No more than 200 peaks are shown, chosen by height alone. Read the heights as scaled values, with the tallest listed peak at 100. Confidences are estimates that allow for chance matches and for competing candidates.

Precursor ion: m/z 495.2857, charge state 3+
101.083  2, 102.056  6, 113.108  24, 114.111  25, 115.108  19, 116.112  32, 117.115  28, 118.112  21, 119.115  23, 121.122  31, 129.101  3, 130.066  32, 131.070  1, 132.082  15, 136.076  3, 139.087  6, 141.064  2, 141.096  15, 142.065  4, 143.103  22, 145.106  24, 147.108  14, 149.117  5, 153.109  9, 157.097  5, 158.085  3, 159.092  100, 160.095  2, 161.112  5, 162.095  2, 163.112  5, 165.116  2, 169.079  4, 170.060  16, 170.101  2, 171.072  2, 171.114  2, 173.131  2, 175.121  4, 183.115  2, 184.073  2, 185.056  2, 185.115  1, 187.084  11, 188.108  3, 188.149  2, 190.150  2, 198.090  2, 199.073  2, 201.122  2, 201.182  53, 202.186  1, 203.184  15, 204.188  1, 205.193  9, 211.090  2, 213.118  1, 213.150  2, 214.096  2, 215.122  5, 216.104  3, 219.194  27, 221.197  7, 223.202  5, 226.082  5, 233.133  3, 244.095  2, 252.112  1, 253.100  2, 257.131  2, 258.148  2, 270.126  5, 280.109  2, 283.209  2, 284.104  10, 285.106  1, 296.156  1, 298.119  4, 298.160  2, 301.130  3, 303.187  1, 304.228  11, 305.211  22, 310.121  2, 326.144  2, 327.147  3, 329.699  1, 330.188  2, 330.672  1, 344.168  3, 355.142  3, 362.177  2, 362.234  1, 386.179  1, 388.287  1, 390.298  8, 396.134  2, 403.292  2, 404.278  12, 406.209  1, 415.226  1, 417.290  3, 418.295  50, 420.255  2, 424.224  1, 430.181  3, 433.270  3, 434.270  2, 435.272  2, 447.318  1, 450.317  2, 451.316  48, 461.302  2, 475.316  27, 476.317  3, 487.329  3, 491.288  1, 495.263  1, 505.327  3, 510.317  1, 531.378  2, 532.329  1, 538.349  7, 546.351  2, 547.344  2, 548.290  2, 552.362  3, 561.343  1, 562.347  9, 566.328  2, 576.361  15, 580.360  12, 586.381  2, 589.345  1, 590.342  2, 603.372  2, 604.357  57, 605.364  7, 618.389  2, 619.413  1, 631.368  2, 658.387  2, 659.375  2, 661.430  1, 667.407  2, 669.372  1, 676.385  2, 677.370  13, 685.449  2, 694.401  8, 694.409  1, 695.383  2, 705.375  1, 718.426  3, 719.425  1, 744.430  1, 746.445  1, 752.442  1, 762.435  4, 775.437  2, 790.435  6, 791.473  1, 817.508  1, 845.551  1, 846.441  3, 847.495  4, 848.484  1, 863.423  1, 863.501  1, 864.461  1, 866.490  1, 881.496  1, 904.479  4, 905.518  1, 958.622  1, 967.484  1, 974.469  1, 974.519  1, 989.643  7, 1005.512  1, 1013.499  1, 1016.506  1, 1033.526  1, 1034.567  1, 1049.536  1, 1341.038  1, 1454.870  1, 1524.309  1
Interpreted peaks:
451.32,y1 +K[iTRAQ8plex]
580.36,y2 +E
694.40,y3 +N
418.30,b1 +[iTRAQ8plex]-L
475.32,b2 +G
604.36,b3 +E
790.44,b4 +W
904.48,b5 +N
1033.53,b6 +E
562.35,y2-H2O
676.39,y3-H2O
677.37,y3-NH3
390.30,a1
447.32,a2
576.36,a3
301.13,internal WN
102.06,imm. E
159.09,imm. W
305.21,tag ion
113.11,tag reporter
114.11,tag reporter
115.11,tag reporter
116.11,tag reporter
117.12,tag reporter
118.11,tag reporter
119.12,tag reporter
121.12,tag reporter
160.10,imm. W 13C
476.32,b2 13C
605.36,b3 13C
Candidate sequences:
1) [iTRAQ8plex]-LGEWNEK[iTRAQ8plex] (almost certain)
PTMs: an iTRAQ 8-plex tag on the N-terminus and an iTRAQ 8-plex tag on K7 | Elemental formula: C53[13C]14H106N16[15N]2O19 | Calculated monoisotopic mass: 1482.8292 Da | Precursor error: +4.1 ppm | Cleavages seen: 6 of 6 | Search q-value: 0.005 | Organism: Homo sapiens | Precursor neutral mass: 1482.835 Da | Order taken from the database: none

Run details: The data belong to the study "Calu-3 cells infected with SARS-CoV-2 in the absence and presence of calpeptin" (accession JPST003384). This one is from Homo sapiens. Experimental condition: strain: Calu-3; material: cells. The sample was digested using trypsin. Data acquired on TripleTOF 5600.